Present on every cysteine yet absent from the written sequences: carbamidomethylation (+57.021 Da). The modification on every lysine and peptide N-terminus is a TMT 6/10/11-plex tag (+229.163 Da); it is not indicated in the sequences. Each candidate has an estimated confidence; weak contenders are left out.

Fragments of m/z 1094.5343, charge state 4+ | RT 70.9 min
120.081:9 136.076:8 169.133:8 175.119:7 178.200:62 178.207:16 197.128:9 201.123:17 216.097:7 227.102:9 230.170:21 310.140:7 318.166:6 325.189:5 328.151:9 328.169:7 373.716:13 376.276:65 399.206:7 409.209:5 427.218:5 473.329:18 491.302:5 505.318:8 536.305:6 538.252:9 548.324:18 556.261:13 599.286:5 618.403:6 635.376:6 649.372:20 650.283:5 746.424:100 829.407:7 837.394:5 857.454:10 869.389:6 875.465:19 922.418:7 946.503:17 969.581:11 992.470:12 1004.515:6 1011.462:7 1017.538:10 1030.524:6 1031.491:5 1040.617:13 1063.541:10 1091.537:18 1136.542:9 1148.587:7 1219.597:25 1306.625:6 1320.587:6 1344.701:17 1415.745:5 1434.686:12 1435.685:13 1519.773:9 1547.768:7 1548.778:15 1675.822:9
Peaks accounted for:
m/z 376.276: y_1 +K
m/z 491.302: y_2 +D
m/z 548.324: y_3 +G
m/z 649.372: y_4 +T
m/z 325.189: y_4++
m/z 746.424: y_5 +P
m/z 373.716: y_5++
m/z 875.465: y_6 +E
m/z 946.503: y_7 +A
m/z 1017.538: y_8 +A
m/z 1148.587: y_9 +M
m/z 1344.701: y_11 +PV
m/z 1415.745: y_12 +A
m/z 857.454: y_6-H2O
m/z 310.140: internal PET-H2O
m/z 328.151: internal PET
m/z 328.169: internal PVM
m/z 399.206: internal APVM
m/z 427.218: internal PETV
m/z 556.261: internal PETVE
m/z 599.286: internal PVMAAE
m/z 136.076: imm(Y)
m/z 230.170: cleaved tag
Best match: ESLRDYVQSQLQGSEAAPETVEPSEAPVMAAEPTGDK
Chance of being right: 0.90
Precursor error: -11.4 ppm; Matched intensity: 47%; Backbone bonds with an ion: 11 of 36; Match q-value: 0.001; Source protein: Thioredoxin domain-containing protein 5 (Txndc5, Q91W90); Precursor neutral mass: 4374.108 Da; Cleavage: one end was not made by the enzyme

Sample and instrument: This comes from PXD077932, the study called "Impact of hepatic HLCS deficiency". The specimen is from Mus musculus. The protease here was trypsin. Recorded with HCD fragmentation (instrument: Orbitrap Fusion Lumos).